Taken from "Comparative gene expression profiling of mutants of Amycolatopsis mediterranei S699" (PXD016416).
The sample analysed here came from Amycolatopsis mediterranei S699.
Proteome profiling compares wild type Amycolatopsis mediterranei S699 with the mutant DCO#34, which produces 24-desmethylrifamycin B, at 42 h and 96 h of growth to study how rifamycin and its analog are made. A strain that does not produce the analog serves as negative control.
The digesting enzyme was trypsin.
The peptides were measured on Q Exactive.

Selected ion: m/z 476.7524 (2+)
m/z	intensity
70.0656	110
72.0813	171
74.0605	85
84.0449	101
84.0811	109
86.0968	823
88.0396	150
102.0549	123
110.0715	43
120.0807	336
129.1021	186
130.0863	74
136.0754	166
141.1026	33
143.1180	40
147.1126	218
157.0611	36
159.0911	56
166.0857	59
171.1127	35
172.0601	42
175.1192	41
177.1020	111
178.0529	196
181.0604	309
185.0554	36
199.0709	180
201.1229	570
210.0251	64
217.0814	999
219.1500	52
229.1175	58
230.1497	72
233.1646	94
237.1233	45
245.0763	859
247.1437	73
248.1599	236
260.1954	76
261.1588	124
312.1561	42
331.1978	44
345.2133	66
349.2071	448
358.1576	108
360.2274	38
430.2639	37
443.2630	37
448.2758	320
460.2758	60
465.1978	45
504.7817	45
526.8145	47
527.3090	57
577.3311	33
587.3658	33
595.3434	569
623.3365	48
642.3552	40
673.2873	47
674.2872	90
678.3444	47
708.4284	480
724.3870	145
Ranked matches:
* DELFVTTK | high, 99%
Chemical formula: C43H69N9O15
Monoisotopic mass: 951.4913 Da
Bond coverage: 6 of 7
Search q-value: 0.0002
Protein: Oxidoreductase (RAM_34775, A0A9R0P331)
Location: 69-76
Precursor neutral mass: 951.490 Da
Interpreted peaks:
147.1126 → y1
248.1599 → y2
349.2071 → y3
448.2758 → y4
595.3434 → y5
708.4284 → y6
245.0763 → b2
358.1576 → b3
129.1021 → y1-H2O
130.0863 → y1-NH3
230.1497 → y2-H2O
331.1978 → y3-H2O
430.2639 → y4-H2O
577.3311 → y5-H2O
88.0396 → a1
217.0814 → a2
201.1229 → int(VT)
219.1500 → int(FV-CO)
233.1646 → int(LF-CO)
247.1437 → int(FV)
261.1588 → int(LF)
360.2274 → int(LFV)
72.0813 → immonium V
74.0605 → immonium T
84.0449 → immonium E-H2O
84.0811 → immonium K-NH3
86.0968 → immonium L/I
102.0549 → immonium E
120.0807 → immonium F